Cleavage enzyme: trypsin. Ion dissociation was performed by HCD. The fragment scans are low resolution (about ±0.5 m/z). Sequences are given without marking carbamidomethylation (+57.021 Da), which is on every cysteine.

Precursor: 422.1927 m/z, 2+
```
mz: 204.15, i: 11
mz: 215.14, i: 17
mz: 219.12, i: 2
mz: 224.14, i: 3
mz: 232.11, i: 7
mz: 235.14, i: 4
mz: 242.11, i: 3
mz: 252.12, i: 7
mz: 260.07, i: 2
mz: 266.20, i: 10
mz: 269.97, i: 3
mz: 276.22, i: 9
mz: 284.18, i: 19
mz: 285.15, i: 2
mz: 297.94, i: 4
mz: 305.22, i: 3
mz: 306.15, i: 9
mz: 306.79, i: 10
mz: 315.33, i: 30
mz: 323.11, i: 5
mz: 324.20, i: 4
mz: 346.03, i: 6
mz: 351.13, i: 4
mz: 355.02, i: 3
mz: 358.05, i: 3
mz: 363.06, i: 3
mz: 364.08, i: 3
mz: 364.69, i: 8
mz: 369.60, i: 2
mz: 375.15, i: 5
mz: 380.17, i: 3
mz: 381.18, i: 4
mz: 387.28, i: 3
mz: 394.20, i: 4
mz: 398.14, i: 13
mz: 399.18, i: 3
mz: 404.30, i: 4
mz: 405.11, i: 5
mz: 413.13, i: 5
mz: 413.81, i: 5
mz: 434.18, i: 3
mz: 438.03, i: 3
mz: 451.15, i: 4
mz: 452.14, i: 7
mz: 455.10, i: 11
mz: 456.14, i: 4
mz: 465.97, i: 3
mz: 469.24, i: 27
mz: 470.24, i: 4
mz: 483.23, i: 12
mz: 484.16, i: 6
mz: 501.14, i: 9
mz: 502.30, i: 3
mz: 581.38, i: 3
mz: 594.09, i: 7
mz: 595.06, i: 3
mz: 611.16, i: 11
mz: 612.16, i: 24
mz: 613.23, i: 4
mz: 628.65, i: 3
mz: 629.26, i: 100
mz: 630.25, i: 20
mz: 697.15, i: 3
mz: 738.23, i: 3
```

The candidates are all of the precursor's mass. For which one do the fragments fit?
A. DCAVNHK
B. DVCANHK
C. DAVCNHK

Candidate B. The number of matched b and y ions is 6 for A, 10 for B and 4 for C.

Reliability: almost certain
Peaks accounted for: y5 at 629.26, y5++ at 315.33, y4 at 469.24, y5-NH3 at 612.16, y5 M+1 at 630.25, y2 at 284.18, b2 at 215.14, y3 at 398.14, y2-H2O at 266.20, y6++ at 364.69, b3 at 375.15, y4 M+1 at 470.24, y3-NH3 at 381.18, y5-NH3 M+1 at 613.23, y3-H2O at 380.17, y3 M+1 at 399.18